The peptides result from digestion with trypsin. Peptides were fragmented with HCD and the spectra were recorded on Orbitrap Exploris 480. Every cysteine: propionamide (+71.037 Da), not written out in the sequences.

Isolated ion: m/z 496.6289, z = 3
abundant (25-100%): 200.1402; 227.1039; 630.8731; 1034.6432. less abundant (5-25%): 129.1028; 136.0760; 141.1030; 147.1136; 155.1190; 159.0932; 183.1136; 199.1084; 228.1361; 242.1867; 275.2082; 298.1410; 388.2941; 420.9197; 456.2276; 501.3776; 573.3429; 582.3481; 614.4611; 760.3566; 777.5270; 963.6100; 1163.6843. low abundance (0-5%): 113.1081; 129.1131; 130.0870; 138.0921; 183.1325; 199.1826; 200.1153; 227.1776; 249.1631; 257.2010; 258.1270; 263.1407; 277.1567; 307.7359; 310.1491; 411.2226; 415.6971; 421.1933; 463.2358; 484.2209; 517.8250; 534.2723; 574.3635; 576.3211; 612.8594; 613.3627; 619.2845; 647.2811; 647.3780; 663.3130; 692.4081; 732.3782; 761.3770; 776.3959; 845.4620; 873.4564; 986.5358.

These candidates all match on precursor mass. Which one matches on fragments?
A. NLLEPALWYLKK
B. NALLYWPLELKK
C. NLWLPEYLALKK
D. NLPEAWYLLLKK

Answer: D
Matched b and y ions: 5 for A, 3 for B, 5 for C and 14 for D.

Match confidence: secure, 99%
Annotation:
147.11	y1
275.21	y2
388.29	y3
501.38	y4
614.46	y5
307.74	y5^2
777.53	y6
963.61	y7
1034.64	y8
517.83	y8^2
1163.68	y9
582.35	y9^2
630.87	y10^2
420.92	y10^3
228.14	b2
129.10	y1-H2O
130.09	y1-NH3
573.34	y9-H2O^2
200.14	a2
199.11	internal-PE-CO
199.18	internal-LL-CO
227.10	internal-PE
227.18	internal-LL
242.19	internal-LK
249.16	internal-YL-CO
258.13	internal-AW
277.16	internal-YL
298.14	internal-PEA
411.22	internal-LPEA
463.24	internal-WYL
484.22	internal-PEAW
534.27	internal-AWYL
576.32	internal-WYLL
647.28	internal-PEAWY
136.08	immonium Y
159.09	immonium W